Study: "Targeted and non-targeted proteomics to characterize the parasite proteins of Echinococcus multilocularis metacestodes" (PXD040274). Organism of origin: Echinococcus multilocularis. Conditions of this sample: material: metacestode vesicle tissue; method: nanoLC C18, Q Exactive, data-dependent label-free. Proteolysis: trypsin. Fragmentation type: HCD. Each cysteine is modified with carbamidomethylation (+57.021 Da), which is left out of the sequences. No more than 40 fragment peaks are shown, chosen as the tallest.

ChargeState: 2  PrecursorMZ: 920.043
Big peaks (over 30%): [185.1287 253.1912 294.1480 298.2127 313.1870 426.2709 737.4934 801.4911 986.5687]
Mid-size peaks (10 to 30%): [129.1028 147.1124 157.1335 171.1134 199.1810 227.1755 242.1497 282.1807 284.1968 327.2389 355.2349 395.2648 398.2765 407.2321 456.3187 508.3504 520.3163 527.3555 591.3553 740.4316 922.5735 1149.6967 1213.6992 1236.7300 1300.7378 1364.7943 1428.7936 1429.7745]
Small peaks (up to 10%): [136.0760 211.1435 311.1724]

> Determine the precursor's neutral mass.
The neutral mass is 1838.071 Da, from (m/z − 1.00728) × 2.

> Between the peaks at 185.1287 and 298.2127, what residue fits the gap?
The difference is 113.0840, which corresponds to leucine or isoleucine (L/I), residue mass 113.0841.

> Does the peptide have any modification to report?
Reportable modification: yes; oxidation on M18.

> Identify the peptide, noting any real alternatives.
1. IAILGASGGIGQPLALLM[+15.9949]K: 0.99

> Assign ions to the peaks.
185.1287 (b2), 298.2127 (b3), 801.4911 (y7), 737.4934 (y7-CH4SO), 294.1480 (y2), 986.5687 (y9), 407.2321 (y3), 355.2349 (AILG internal), 520.3163 (y4), 591.3553 (y5), 242.1497 (LGA internal), 922.5735 (y9-CH4SO), 157.1335 (a2), 129.1028 (y1-H2O), 1364.7943 (y15-CH4SO), 1428.7936 (y15), 1149.6967 (y12-CH4SO), 199.1810 (IL-CO internal), 1236.7300 (y13-CH4SO), 395.2648 (PLAL internal), 1213.6992 (y12), 284.1968 (ILG internal), 527.3555 (y5-CH4SO), 456.3187 (y4-CH4SO), 1300.7378 (y13), 227.1755 (IL internal), 282.1807 (PLA internal), 171.1134 (LG internal), 740.4316 (b9), 508.3504 (PLALL internal), 147.1124 (y1), 211.1435 (PL internal)